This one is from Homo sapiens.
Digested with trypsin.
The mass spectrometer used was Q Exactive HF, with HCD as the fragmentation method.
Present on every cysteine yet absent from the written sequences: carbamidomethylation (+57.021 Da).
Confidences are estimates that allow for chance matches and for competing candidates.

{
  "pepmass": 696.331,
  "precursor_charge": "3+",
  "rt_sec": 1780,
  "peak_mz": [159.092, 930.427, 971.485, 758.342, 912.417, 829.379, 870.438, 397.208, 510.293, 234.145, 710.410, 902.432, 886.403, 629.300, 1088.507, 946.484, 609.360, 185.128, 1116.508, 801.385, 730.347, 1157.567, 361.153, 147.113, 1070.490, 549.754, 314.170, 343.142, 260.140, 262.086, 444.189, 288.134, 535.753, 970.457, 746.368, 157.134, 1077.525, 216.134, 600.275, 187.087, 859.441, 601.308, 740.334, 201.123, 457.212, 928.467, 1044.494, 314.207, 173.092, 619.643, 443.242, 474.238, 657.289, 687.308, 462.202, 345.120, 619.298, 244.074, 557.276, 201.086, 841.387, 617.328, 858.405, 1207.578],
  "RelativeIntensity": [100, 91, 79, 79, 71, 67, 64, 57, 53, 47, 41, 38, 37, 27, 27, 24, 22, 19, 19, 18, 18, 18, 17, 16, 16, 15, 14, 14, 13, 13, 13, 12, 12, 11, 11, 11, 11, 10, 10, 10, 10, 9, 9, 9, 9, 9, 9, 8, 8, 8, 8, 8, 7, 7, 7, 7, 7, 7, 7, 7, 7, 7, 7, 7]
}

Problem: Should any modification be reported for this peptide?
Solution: No.

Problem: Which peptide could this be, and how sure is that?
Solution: ATNRGEEATWTCTVLYSK
Confidence in the match: probable

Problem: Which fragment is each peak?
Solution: 147.113 = y1 | 159.092 = imm W | 173.092 = b2 | 201.086 = int. EA | 201.123 = int. TV | 216.134 = y2-H2O | 234.145 = y2 | 244.074 = int. TC-H2O | 260.140 = int. TW-CO | 262.086 = int. TC | 288.134 = int. TW | 314.207 = int. TVL | 343.142 = int. CTV-H2O | 361.153 = int. CTV | 397.208 = y3 | 457.212 = int. NRGE | 462.202 = int. TCTV | 474.238 = int. CTVL | 510.293 = y4 | 549.754 = b10-H2O^2 | 600.275 = b11-H2O^2 | 601.308 = a6 | 609.360 = y5 | 629.300 = b6 | 710.410 = y6 | 730.347 = a7 | 740.334 = b7-H2O | 758.342 = b7 | 801.385 = a8 | 829.379 = b8 | 870.438 = y7 | 902.432 = a9 | 912.417 = b9-H2O | 930.427 = b9 | 971.485 = y8 | 1088.507 = a10 | 1116.508 = b10 | 1157.567 = y9